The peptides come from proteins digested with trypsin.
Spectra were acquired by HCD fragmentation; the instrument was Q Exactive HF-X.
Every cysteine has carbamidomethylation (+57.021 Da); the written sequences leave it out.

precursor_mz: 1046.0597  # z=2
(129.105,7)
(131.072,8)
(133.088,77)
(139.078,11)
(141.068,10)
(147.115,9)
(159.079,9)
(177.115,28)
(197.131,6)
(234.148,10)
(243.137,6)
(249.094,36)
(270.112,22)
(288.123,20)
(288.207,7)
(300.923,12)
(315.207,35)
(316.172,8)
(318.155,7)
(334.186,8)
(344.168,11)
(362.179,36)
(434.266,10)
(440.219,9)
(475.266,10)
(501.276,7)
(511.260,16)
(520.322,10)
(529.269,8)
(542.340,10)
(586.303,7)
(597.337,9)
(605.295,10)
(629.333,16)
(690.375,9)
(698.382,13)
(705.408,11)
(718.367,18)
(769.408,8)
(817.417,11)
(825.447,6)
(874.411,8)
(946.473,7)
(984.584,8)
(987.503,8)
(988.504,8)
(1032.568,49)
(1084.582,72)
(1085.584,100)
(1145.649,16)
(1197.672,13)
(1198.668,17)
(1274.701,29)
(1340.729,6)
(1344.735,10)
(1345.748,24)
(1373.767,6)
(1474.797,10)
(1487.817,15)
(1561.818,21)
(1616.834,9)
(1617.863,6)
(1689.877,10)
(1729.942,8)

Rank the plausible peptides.
M[+15.9949]TILENVELPMVYGGIPAK (prob. 99%)

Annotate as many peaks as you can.
m/z 147.115: y1
m/z 315.207: y3
m/z 542.340: y6
m/z 705.408: y7
m/z 1032.568: y10
m/z 1145.649: y11
m/z 1274.701: y12
m/z 1373.767: y13
m/z 1487.817: y14
m/z 1616.834: y15
m/z 1729.942: y16
m/z 249.094: b2
m/z 362.179: b3
m/z 475.266: b4
m/z 817.417: b7
m/z 946.473: b8
m/z 129.105: y1-H2O
m/z 629.333: y12-NH3^2
m/z 344.168: b3-H2O
m/z 586.303: b5-H2O
m/z 334.186: a3
Probable co-eluting peptide: GTELGASEFIPFAATYSISK (2+, m/z 1045.04): b2 159.079, y2 234.148, b3 288.123, y4 434.266, b6 529.269, y6 698.382, y10 1084.582, y11 1197.672, y12 1344.735